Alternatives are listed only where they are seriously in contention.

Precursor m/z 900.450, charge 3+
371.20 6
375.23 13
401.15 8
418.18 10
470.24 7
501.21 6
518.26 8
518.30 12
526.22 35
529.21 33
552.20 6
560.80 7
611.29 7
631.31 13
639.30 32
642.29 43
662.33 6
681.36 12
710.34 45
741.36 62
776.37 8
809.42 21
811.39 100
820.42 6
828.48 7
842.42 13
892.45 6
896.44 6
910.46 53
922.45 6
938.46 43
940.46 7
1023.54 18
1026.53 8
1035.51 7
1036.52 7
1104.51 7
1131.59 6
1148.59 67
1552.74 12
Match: YLLQYQEPIPC[+71.0371]EQLVTALC[+47.9847]DIK
Assignment confidence: good, 90%
Also possible: nothing close
Modifications: propionamide on C11 and trioxidation on C19
Theoretical neutral mass: 2698.3234 Da
Protein: Proteasome subunit alpha type-4 (PSMA4, P25789)
Location: 97-118
Species: Homo sapiens
Observed mass: 2698.328 Da
Fragment annotation:
375.23: y3
526.22: y4
639.30: y5
710.34: y6
811.39: y7
910.46: y8
1023.54: y9
776.37: y13^2+
518.30: b4
681.36: b5
809.42: b6
938.46: b7
1035.51: b8
1148.59: b9
892.45: y8-18
1131.59: b9-17
371.20: int(EQL)
401.15: int(PC[+71.0371]E)
529.21: int(PC[+71.0371]EQ)
642.29: int(PC[+71.0371]EQL)
741.36: int(PC[+71.0371]EQLV)
1036.52: b8 13C

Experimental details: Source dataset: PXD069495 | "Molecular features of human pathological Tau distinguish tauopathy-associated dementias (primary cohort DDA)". Organism: Homo sapiens. Experimental condition: material: cerebral cortex; clinical group: chronic traumatic encephalopathy; extract: sarkosyl-insoluble fraction. The digestion used trypsin. Measurements were performed with timsTOF Pro as the instrument.